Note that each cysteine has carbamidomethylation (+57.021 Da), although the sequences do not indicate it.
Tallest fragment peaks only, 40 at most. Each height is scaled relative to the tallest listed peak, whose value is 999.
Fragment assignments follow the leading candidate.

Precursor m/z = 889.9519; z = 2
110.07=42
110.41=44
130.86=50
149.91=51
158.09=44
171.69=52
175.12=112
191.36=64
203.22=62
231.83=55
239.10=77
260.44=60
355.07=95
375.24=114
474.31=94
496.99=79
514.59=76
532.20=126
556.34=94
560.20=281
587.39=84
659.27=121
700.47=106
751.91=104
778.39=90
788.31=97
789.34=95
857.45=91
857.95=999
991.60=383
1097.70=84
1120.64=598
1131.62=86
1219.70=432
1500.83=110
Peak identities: y_1 +R 175.12 | y_3 +VT 375.24 | y_4 +V 474.31 | y_5 +L 587.39 | y_6 +I 700.47 | y_8 +YQ 991.60 | y_9 +E 1120.64 | y_10 +V 1219.70 | y_13 +SGH 1500.83 | b_5 560.20 | b_6 +V 659.27 | b_7 +E 788.31 | y_1-NH3 158.09 | a_5 532.20 | precursor-CH4SO²⁺ 857.95 | immonium H 110.07
Best candidate: M(ox)MSGHVEYQILVVTR
Confidence: 50%
Competing matches: MM(ox)SGHVEYQILVVTR, 45%
Same sequence; the site is what is uncertain.
Protein: HCLS1-binding protein 3 (HS1BP3, Q53T59)
Protein positions: 34-48
Measured neutral mass: 1777.889 Da

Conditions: The origin of the sample is Homo sapiens. The enzyme used for digestion was trypsin. MS2 fragmentation method: HCD.